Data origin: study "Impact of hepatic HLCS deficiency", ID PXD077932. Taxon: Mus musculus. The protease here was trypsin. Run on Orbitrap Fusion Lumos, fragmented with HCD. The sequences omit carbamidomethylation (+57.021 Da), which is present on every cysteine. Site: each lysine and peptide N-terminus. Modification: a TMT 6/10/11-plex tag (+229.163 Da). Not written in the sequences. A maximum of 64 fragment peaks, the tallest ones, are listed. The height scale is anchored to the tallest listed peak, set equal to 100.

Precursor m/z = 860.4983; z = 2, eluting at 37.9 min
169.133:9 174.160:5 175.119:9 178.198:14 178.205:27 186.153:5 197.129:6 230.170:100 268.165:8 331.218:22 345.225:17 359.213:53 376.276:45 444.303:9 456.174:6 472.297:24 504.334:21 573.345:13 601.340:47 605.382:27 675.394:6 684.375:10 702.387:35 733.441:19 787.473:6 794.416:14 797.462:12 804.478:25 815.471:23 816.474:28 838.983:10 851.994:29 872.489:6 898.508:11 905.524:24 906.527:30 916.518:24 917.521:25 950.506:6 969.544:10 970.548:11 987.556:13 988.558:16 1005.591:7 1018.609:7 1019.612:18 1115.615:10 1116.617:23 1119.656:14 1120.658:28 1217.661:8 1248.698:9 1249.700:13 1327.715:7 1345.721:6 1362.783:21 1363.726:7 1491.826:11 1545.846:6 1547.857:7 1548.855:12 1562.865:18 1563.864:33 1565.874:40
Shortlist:
- ELETLTAQTQK (prob. 0.99)
Modifications: only the fixed ones | Molecular formula: C69[13C]8H132N16[15N]2O25 | Calculated monoisotopic mass: 1718.9820 Da | Error: +0.0 ppm | Matched intensity: 58% | Bond coverage: 10 of 10 | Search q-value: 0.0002 | Protein match: C-type lectin domain family 4 member F (Clec4f, P70194) | Location: 280-290 | Taxon: Mus musculus | Stretches of unproven order: none
Matched peaks:
230.170 whole tag
331.218 a1
359.213 b1
376.276 y1
444.303 a2
472.297 b2
504.334 y2
573.345 a3
601.340 b3
605.382 y3
684.375 b4-H2O
702.387 b4
733.441 y4
787.473 a5
797.462 b5-H2O
804.478 y5
815.471 b5
898.508 b6-H2O
905.524 y6
916.518 b6
917.521 b6 M+1
969.544 b7-H2O
970.548 b7-H2O M+1
987.556 b7
988.558 b7 M+1
1018.609 y7
1115.615 b8
1119.656 y8
1248.698 y9
1249.700 y9 M+1